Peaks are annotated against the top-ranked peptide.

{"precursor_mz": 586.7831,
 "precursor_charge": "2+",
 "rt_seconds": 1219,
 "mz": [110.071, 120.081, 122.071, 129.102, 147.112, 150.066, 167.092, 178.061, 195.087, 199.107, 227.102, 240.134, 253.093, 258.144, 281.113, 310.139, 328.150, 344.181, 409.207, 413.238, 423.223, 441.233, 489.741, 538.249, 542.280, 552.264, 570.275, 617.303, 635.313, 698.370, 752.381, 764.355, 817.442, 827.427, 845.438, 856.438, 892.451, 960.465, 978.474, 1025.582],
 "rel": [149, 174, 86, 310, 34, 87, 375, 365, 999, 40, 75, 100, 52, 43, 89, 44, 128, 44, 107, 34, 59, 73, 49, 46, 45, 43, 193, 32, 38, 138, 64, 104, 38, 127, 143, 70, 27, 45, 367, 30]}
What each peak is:
- y2, 281.113
- y3, 409.207
- y4, 538.249
- y6, 752.381
- y8, 978.474
- y8²⁺, 489.741
- b2, 195.087
- b6, 635.313
- b7, 764.355
- b8, 892.451
- y8-H2O, 960.465
- b6-H2O, 617.303
- a2, 167.092
- int PE-CO, 199.107
- int PE, 227.102
- int EK-H2O, 240.134
- int EK, 258.144
- int PET-H2O, 310.139
- int PET, 328.150
- int ETL, 344.181
- int PETL, 441.233
- int PETLE, 570.275
- int PETLEK, 698.370
- imm. H, 110.071
- imm. F, 120.081
Call: GHPETLEKFD [99%]
Molecular formula: C52H77N13O18
Calculated monoisotopic mass: 1171.5510 Da
Matched intensity: 70%
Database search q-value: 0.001
Precursor neutral mass: 1171.552 Da
Specificity: one end was not made by the enzyme
Order taken from the database: G1-H2, P3-E4, T5-L6, F9-D10

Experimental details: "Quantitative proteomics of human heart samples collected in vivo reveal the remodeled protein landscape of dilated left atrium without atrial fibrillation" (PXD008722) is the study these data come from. The sample is from Homo sapiens. Proteins were cut into peptides with trypsin. Spectra from Q Exactive, fragmentation method HCD.